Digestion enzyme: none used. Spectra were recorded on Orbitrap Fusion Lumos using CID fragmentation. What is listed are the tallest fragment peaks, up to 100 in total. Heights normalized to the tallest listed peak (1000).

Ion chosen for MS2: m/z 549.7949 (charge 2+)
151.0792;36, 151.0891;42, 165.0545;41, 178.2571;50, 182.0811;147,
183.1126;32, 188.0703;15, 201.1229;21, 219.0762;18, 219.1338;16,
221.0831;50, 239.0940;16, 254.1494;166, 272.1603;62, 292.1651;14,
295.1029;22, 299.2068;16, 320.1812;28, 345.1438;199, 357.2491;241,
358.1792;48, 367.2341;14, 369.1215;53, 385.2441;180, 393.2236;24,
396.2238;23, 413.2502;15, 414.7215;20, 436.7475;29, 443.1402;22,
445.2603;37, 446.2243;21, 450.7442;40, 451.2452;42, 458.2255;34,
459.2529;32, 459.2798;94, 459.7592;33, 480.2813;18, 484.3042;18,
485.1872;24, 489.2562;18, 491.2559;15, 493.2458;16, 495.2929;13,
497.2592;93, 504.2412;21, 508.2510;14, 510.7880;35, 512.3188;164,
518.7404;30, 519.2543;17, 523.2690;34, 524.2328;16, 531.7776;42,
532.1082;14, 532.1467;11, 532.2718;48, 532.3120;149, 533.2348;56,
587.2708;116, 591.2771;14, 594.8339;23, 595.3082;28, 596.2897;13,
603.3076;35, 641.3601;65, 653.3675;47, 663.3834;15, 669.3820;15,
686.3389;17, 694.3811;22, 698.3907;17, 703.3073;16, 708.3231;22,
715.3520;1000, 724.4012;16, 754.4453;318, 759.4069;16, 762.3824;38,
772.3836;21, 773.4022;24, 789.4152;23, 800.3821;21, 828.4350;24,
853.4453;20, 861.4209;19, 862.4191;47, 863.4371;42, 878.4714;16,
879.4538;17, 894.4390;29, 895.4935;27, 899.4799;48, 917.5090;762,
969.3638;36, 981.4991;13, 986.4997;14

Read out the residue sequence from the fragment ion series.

Neutral mass 1097.575 Da (precursor m/z 549.7949, 2+).

For the y series, read from the C-terminus and start from water plus a proton (19.018):
y1 182.0811: +163.0633 = Y
y2 345.1438: +163.0627 = Y
y3 458.2255: +113.0817 = L/I
y4 587.2708: +129.0453 = E
y5 686.3389: +99.0681 = V
y6 800.3821: +114.0432 = N
Subtracting the last y ion from MH+: 298.20 = an unassigned stretch

Reading from the N-terminal end, the b series starts at a proton (1.007):
b? 299.2068: +298.1995 = an unassigned stretch
b? 413.2502: +114.0434 = N
b? 512.3188: +99.0686 = V
b? 641.3601: +129.0413 = E
b? 754.4453: +113.0852 = L/I
b? 917.5090: +163.0637 = Y
Gap between the last b ion and the whole peptide (MH+, less water): 163.06 = Y

These singly charged ions give only part of the sequence: (298.1995 Da)NVELYY. L is written for L/I.

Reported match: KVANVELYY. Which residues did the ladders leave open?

KVA weighs 298.200, for the gap of 298.1995.
Peptide mass: 1097.576 Da (calculated).

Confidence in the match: 99%
Peak annotations: 182.0811 y(1)+ +Y | 345.1438 y(2)+ +Y | 458.2255 y(3)+ +L | 587.2708 y(4)+ +E | 686.3389 y(5)+ +V | 800.3821 y(6)+ +N | 299.2068 b(3)+ +KVA | 413.2502 b(4)+ +N | 512.3188 b(5)+ +V | 641.3601 b(6)+ +E | 754.4453 b(7)+ +L | 917.5090 b(8)+ +Y | 459.2529 b(8)++ | 396.2238 b(4)-NH3+ | 495.2929 b(5)-NH3+ | 450.7442 b(8)-NH3++ | 451.2452 b(8)-NH3++ 13C | 459.7592 b(8)++ 13C